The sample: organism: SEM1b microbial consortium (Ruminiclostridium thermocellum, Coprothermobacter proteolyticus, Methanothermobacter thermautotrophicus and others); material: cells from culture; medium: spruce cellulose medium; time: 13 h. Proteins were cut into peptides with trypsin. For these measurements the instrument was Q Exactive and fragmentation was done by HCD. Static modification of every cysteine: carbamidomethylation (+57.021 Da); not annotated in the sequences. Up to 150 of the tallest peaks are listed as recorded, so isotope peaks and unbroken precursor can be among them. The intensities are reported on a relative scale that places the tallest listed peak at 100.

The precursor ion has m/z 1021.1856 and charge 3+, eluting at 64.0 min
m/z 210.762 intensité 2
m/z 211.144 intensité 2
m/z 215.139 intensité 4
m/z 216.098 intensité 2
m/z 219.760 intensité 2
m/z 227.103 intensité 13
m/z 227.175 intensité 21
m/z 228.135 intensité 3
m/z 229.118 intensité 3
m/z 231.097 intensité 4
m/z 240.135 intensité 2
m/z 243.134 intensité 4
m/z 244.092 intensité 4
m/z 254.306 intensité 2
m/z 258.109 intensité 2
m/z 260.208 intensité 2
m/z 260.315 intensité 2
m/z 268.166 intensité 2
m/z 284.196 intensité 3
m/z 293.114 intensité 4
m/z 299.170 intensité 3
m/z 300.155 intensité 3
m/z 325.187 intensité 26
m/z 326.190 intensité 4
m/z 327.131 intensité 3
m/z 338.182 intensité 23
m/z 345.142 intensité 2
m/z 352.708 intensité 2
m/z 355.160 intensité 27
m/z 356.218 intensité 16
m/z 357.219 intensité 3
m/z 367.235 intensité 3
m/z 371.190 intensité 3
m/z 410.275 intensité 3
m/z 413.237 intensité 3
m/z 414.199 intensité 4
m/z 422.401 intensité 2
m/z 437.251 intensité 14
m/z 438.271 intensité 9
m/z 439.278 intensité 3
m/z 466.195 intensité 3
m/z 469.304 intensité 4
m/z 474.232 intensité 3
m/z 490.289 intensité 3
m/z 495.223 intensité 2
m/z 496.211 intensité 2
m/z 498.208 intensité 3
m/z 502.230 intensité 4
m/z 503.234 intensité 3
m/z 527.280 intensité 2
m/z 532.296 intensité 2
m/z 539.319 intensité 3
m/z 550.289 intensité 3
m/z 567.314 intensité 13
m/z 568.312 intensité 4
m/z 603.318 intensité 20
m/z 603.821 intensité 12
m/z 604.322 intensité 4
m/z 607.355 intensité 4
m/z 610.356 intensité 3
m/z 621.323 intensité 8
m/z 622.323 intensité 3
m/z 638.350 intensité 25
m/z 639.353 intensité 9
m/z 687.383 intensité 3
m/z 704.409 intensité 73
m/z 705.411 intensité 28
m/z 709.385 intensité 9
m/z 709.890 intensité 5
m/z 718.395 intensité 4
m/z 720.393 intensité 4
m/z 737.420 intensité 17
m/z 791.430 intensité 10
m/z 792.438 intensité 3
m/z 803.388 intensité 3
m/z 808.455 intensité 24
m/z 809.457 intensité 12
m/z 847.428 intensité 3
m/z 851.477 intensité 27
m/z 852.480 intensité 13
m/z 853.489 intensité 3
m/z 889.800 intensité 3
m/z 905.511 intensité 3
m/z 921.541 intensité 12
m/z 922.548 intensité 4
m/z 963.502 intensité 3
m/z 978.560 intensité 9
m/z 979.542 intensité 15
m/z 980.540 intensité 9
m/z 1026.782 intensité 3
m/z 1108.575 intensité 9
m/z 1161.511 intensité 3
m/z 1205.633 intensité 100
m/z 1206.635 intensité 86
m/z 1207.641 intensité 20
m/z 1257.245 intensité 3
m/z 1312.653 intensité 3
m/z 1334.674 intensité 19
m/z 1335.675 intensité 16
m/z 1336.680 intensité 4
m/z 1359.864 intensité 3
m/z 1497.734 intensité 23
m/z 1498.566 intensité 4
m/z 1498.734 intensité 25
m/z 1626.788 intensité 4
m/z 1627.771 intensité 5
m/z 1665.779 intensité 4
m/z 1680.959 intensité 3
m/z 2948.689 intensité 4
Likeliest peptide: PLNLEAVALGLENTEYEPEQFPGLVYR
Est. probability: 99%
Close rivals: n/a
Formula: C140H213N33O44
Calculated mass: 3060.5444 Da
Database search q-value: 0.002
From protein: TATA-box-binding protein (tbp, O27664)
Protein positions: 111-137
Peaks accounted for:
211.144  b2
215.139  int(LE-CO)
216.098  int(NT)
227.103  int(EP)
228.135  int(LN)
231.097  int(TE)
243.134  int(LE)
244.092  int(EN)
258.109  int(EQ)
268.166  int(PGL)
284.196  int(VAL)
293.114  int(EY)
300.155  int(EAV)
325.187  b3
326.190  b3 isotope
327.131  int(ENT-H2O)
338.182  y2
345.142  int(ENT)
352.708  y6++
355.160  int(PEQ)
367.235  int(PGLV)
371.190  int(EAVA)
410.275  a4
413.237  int(LEAV)
414.199  int(GLEN)
437.251  y3
438.271  b4
439.278  b4 isotope
502.230  int(PEQF)
503.234  int(PEQF) isotope
539.319  a5
550.289  b5-NH3
567.314  b5
568.312  b5 isotope
603.318  y10++
603.821  y10++ isotope
604.322  y10++ 2nd isotope
607.355  y5
610.356  a6
621.323  b6-NH3
622.323  b6-NH3 isotope
638.350  b6
639.353  b6 isotope
687.383  y6-NH3
704.409  y6
705.411  y6 isotope
720.393  b7-NH3
737.420  b7
791.430  b8-NH3
792.438  b8-NH3 isotope
808.455  b8
809.457  b8 isotope
851.477  y7
852.480  y7 isotope
853.489  y7 2nd isotope
921.541  b9
922.548  b9 isotope
978.560  b10
979.542  y8
980.540  y8 isotope
1108.575  y9
1205.633  y10
1206.635  y10 isotope
1207.641  y10 2nd isotope
1312.653  y23++
1334.674  y11
1335.675  y11 isotope
1336.680  y11 2nd isotope
1497.734  y12
1498.734  y12 isotope
1626.788  y13